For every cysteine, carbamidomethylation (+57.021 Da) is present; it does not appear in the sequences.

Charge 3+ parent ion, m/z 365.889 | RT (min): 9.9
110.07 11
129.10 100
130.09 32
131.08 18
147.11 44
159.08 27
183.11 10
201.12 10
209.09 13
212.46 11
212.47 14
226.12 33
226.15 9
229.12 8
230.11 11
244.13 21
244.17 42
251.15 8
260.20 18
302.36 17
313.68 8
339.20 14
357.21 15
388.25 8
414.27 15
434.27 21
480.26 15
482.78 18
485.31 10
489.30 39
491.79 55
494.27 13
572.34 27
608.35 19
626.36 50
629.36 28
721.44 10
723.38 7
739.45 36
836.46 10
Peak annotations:
110.07,imm. H
129.10,y1-H2O
130.09,y1-NH3
147.11,y1
201.12,a2
229.12,b2
230.11,internal TQ
244.13,internal DK
251.15,internal LH
260.20,y2
313.68,y5^2
339.20,b3-H2O
357.21,b3
388.25,y3
434.27,y7^2
480.26,internal LHTQ
482.78,y8-H2O^2
489.30,y4
491.79,y8^2
494.27,internal DKLH
608.35,y5-H2O
626.36,y5
721.44,y6-H2O
739.45,y6
836.46,b7
Candidates:
1. IDKLHTQIK - very high
Modifications: none
Theoretical neutral mass: 1094.6448 Da
Share of listed intensity explained: 68%
Bonds covered: 8 of 8

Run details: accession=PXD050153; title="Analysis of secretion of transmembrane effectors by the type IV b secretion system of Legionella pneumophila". Derived from Legionella pneumophila. Digestion: trypsin. Spectra were recorded on Q Exactive using HCD fragmentation.